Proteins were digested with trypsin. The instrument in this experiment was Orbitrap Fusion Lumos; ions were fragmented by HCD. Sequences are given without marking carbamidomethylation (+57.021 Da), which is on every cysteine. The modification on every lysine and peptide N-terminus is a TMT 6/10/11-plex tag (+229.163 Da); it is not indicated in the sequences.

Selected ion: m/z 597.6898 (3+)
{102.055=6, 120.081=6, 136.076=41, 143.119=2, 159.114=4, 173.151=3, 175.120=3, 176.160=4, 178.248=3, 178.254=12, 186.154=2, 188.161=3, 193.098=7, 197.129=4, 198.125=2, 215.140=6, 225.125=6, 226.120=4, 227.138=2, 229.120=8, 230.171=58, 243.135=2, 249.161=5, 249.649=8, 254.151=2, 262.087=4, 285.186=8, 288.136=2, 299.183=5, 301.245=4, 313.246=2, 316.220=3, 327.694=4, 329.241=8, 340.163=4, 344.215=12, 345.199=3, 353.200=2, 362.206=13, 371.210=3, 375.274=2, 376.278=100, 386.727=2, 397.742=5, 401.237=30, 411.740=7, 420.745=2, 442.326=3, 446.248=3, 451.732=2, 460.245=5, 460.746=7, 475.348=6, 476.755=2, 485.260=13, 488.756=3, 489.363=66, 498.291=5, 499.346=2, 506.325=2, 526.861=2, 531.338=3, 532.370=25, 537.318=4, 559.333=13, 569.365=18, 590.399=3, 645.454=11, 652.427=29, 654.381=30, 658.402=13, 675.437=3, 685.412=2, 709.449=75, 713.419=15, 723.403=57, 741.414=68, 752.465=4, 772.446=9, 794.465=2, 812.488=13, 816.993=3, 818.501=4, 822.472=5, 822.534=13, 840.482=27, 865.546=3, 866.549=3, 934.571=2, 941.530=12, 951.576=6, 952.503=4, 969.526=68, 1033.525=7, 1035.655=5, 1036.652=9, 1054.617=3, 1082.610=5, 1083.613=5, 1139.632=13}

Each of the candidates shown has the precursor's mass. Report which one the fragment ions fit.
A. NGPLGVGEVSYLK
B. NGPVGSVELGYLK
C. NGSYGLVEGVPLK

Best fit: B

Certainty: 0.99
Matched peaks:
376.278  y1
489.363  y2
652.427  y3
709.449  y4
822.534  y5
951.576  y6
344.215  b1
401.237  b2
498.291  b3
654.381  b5
741.414  b6
840.482  b7
969.526  b8
1082.610  b9
1139.632  b10
723.403  b6-H2O
822.472  b7-H2O
952.503  b8-NH3
316.220  a1
713.419  a6
812.488  a7
941.530  a8
1054.617  a9
197.129  internal-PV
215.140  internal-EL-CO
225.125  internal-EL-H2O
229.120  internal-VE
243.135  internal-EL
254.151  internal-GPV
102.055  imm(E)
136.076  imm(Y)
230.171  whole tag
1083.613  b9 iso1